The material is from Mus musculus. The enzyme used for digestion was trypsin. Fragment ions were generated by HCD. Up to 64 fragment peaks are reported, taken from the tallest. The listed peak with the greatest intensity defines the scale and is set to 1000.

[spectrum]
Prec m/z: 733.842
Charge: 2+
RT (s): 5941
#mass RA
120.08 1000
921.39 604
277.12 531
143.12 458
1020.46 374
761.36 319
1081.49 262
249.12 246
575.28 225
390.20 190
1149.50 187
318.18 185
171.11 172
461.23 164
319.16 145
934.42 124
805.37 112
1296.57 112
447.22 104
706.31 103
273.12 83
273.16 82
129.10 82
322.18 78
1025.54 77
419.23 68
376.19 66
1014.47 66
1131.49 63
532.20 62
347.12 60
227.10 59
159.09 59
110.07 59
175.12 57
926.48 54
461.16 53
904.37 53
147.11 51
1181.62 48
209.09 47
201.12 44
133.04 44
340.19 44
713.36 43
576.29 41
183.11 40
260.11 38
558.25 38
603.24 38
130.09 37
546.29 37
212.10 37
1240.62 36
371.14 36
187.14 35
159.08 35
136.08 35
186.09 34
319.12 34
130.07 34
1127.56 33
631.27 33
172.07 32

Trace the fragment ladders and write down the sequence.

In neutral form, the 2+ precursor at m/z 733.842 has a mass of 1465.669 Da.

From a start of water plus a proton (19.018), the y ions read from the C-terminal end:
y1 147.11: +128.09 = K
y3 319.16: +172.05 = a mass that would fit D + G
y4 390.20: +71.04 = A
y5 461.23: +71.03 = A
y6 575.28: +114.05 = N
y7 761.36: +186.08 = W
y8 921.39: +160.03 = C(+57.02)
y9 1020.46: +99.07 = V
y10 1149.50: +129.04 = E
y11 1296.57: +147.07 = F
From the last y ion up to MH+: 170.11 = a mass that would fit A + V, or G + L/I

b-ion ladder, read starting at the N-terminus, from a single proton (1.007):
b2 171.11: +170.10 = a mass that would fit A + V, or G + L/I
b3 318.18: +147.07 = F
b4 447.22: +129.04 = E
b5 546.29: +99.07 = V

Together the steps give [170.10]FEVC[+57.0215]WNAA[172.05]K, with each open stretch written as its mass.

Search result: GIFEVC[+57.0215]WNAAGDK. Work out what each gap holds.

- GI: calculated 170.106, observed 170.10
- GD: calculated 172.048, observed 172.05
Total: 1465.666 Da calculated, 1465.669 Da from the precursor.

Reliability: 99%
Marked peaks:
120.08  imm. F
129.10  y1-H2O
130.09  y1-NH3
133.04  imm. C(cam)
143.12  a2
147.11  y1
159.09  imm. W
171.11  b2
249.12  int(FE-CO)
260.11  int(VC[+57.0215])
277.12  int(FE)
318.18  b3
319.12  int(C[+57.0215]W-CO)
319.16  y3
347.12  int(C[+57.0215]W)
376.19  int(FEV)
390.20  y4
419.23  a4
447.22  b4
461.16  int(C[+57.0215]WN)
461.23  y5
532.20  int(C[+57.0215]WNA)
546.29  b5
558.25  y6-NH3
575.28  y6
761.36  y7
904.37  y8-NH3
921.39  y8
1020.46  y9
1131.49  b10-NH3
1149.50  y10
1296.57  y11